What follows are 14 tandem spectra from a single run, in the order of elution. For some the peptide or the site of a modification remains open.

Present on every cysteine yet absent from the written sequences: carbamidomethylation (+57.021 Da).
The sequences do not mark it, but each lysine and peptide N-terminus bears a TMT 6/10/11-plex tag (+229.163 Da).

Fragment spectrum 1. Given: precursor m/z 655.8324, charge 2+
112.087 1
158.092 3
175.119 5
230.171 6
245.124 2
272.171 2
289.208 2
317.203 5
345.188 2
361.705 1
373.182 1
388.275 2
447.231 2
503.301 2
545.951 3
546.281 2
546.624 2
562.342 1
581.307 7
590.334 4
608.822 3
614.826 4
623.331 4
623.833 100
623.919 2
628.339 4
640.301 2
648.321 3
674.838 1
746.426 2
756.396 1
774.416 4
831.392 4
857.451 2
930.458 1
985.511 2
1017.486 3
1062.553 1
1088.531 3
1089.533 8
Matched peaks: 175.119: y1 +R; 317.203: b1 +S; 503.301: b3 +VS; 590.334: b4 +S; 774.416: b6 +PS; 158.092: y1-17; 245.124: y2-17; 373.182: y3-17; 831.392: y8-64; 930.458: y9-64; 857.451: b7-64; 985.511: b8-64; 289.208: a1; 388.275: a2; 562.342: a4; 746.426: a6; 623.833: p-64^2; 112.087: R-17 immonium; 230.171: intact tag
Suggested sequence: SVSSPSM(ox)QSR
Confidence: 85%
Chemical formula: C49[13C]4H92N15[15N]O20S | Explained intensity: 71% | Protein's organism: Gallus gallus | Order taken from the database: V2-S3, P5-S6, M7-S9

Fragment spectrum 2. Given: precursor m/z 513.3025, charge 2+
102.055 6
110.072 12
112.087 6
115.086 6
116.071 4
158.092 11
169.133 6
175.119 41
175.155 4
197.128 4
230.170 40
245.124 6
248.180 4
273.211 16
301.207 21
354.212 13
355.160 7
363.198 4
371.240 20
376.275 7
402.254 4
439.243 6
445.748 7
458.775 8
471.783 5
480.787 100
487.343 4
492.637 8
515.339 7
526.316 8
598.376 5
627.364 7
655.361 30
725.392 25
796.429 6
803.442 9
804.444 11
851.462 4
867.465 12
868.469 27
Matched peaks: 175.119: y1 +R; 371.240: y3 +PV; 725.392: y6 +PQE; 363.198: y6^2; 301.207: b1 +A; 526.316: b3 +PQ; 655.361: b4 +E; 158.092: y1-17; 354.212: y3-17; 273.211: a1; 627.364: a4; 355.160: PQE internal; 102.055: E immonium; 112.087: R-17 immonium; 230.170: intact tag
Suggested sequence: APQEPVR
Confidence: 45%

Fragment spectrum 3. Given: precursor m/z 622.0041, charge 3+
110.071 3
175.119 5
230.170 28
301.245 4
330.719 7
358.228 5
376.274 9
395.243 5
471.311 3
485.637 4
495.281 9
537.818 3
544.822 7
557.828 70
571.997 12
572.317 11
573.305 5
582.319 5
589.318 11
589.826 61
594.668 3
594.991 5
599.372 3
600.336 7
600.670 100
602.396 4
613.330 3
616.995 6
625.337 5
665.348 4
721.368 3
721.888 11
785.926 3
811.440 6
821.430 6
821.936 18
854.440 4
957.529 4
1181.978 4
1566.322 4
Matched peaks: 376.274: y1 +K; 330.719: y3^2 +QR; 395.243: y4^2 +E; 495.281: y6^2 +AE; 358.228: b1 +Q; 471.311: b2 +L; 599.372: b3 +Q; 600.670: p-64^3; 230.170: intact tag
Suggested sequence: QLQM(ox)EAEEQRK
Confidence: 85%
Chemical formula: C72[13C]8H136N20[15N]2O26S | Explained intensity: 36% | Protein's organism: Gallus gallus | Order taken from the database: M4-E5, A6-E7, Q9-R10

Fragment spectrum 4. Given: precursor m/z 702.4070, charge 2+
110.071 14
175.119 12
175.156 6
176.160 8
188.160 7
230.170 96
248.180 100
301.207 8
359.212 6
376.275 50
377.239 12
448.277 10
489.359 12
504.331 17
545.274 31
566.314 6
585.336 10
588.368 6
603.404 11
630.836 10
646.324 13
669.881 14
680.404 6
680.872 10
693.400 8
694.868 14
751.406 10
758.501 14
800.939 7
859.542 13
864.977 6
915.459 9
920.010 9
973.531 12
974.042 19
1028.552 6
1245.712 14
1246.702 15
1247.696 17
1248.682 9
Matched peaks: 376.275: y1 +K; 489.359: y2 +I; 758.501: y5 +PTA; 859.542: y6 +T; 301.207: b1 +A; 545.274: b3 +ED; 646.324: b4 +T; 915.459: b7 +PTA; 1028.552: b8 +I; 693.400: p-18^2; 230.170: intact tag
Suggested sequence: AEDTPTAIK
Confidence: 55%

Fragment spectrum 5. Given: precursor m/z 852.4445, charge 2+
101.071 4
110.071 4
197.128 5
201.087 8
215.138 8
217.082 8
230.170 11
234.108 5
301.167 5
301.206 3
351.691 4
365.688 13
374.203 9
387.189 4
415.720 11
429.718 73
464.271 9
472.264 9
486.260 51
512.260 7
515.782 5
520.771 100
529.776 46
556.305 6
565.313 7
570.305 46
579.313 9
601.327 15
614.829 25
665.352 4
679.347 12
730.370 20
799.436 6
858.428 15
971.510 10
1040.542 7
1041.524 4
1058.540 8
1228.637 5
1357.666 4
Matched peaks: none made
Suggested sequence: unknown

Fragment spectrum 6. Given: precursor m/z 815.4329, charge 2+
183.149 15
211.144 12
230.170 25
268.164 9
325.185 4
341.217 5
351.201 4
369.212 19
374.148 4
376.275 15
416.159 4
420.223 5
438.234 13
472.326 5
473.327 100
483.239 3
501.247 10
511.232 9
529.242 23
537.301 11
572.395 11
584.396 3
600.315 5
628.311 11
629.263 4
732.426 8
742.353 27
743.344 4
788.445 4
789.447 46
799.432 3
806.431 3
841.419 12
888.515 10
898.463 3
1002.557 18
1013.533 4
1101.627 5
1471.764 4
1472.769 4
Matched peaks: none made
Suggested sequence: no reliable match

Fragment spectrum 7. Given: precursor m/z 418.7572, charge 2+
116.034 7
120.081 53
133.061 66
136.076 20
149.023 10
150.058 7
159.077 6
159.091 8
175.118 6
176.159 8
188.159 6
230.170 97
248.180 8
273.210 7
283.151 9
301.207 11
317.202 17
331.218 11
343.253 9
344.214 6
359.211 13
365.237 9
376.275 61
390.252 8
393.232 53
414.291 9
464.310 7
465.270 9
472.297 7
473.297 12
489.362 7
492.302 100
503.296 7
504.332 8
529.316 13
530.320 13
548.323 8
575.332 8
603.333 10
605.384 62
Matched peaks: none made
Suggested sequence: no reliable match

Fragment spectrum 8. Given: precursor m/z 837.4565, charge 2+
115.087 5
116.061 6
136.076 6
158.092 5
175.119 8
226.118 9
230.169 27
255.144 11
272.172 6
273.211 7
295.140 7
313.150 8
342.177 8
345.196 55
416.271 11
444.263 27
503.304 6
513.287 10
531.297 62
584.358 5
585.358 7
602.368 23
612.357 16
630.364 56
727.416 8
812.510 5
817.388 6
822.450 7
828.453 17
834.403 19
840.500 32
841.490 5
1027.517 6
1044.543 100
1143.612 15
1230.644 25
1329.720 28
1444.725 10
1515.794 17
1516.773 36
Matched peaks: none made
Suggested sequence: no confident match

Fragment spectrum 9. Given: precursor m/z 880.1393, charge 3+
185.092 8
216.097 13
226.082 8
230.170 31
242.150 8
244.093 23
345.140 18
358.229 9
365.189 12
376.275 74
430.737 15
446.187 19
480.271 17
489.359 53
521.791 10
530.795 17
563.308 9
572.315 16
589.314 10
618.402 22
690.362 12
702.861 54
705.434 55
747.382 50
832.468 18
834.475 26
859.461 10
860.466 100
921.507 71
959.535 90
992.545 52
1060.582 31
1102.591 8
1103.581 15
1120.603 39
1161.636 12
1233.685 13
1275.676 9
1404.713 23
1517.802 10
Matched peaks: none made
Suggested sequence: none found

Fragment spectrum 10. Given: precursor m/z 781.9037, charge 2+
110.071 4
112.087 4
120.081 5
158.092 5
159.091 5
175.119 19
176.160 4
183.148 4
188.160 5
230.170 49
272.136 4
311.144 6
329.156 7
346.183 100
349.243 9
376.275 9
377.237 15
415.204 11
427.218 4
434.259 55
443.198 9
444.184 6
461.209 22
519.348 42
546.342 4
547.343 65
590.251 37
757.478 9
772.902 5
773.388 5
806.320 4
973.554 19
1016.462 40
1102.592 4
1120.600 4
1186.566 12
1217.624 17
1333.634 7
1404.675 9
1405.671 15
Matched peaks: none made
Suggested sequence: unassigned

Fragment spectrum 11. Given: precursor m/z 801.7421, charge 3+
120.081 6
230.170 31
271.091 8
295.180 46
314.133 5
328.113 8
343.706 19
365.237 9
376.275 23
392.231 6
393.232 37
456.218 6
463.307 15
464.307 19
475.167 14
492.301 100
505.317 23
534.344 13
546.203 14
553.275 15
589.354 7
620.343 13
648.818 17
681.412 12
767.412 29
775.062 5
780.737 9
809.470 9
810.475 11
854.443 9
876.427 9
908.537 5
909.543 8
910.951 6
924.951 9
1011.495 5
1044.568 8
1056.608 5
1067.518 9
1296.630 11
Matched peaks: none made
Suggested sequence: no reliable match

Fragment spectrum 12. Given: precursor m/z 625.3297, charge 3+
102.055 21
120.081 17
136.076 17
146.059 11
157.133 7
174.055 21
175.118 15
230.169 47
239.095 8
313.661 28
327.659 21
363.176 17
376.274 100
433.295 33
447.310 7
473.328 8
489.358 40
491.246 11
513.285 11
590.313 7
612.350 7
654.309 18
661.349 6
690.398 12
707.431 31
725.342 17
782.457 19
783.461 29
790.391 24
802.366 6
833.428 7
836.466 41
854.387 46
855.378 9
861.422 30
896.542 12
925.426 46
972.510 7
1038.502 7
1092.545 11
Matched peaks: none made
Suggested sequence: not identified

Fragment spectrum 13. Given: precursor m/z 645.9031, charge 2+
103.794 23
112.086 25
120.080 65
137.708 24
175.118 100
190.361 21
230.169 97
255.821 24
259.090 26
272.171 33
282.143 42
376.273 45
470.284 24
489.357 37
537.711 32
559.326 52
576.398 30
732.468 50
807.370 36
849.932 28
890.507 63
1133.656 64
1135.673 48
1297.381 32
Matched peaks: none made
Suggested sequence: not identified

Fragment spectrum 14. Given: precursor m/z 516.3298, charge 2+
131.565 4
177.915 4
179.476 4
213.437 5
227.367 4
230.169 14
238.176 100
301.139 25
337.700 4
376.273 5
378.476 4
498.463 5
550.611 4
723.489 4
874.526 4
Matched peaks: none made
Suggested sequence: unknown

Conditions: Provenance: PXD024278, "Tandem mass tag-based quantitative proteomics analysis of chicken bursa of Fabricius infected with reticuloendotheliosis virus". Sample: Gallus gallus. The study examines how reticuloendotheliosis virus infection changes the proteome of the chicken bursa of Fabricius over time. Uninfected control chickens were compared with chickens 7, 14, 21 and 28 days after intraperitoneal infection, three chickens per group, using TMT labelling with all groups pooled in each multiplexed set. Conditions of this sample: strain: specific-pathogen-free chicken; material: bursa of Fabricius; fraction: 5. Proteins were digested with trypsin. MS2 spectra: HCD, acquired on Q Exactive Plus.